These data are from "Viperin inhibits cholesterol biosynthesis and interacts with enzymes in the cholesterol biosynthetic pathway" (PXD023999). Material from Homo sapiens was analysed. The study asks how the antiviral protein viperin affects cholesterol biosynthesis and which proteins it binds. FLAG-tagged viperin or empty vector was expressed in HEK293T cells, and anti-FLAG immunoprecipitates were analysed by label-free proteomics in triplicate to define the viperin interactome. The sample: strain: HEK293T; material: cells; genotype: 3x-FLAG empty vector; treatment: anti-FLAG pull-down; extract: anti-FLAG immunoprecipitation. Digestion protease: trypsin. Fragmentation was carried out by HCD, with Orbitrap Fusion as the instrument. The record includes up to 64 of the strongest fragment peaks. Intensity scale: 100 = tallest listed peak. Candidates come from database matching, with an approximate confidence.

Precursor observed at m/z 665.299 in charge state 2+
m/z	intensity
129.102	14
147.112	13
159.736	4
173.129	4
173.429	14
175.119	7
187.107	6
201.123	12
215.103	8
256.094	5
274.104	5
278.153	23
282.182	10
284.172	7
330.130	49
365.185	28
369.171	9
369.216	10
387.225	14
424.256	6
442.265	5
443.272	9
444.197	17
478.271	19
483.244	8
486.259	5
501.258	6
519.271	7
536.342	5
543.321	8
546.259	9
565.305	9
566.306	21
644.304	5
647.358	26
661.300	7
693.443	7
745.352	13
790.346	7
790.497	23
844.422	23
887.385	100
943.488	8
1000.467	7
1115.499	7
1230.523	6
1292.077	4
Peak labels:
m/z 175.119: y1
m/z 187.107: a2
m/z 215.103: b2
m/z 330.130: b3
m/z 444.197: y7(2+)
m/z 546.259: y4
m/z 887.385: y7
m/z 1000.467: y8
m/z 1115.499: y9
m/z 1230.523: y10
Candidates, best first:
- VDDLPEDNQER | very high
Modified residues: none
Matched intensity: 35%
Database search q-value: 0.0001
Measured neutral mass: 1328.583 Da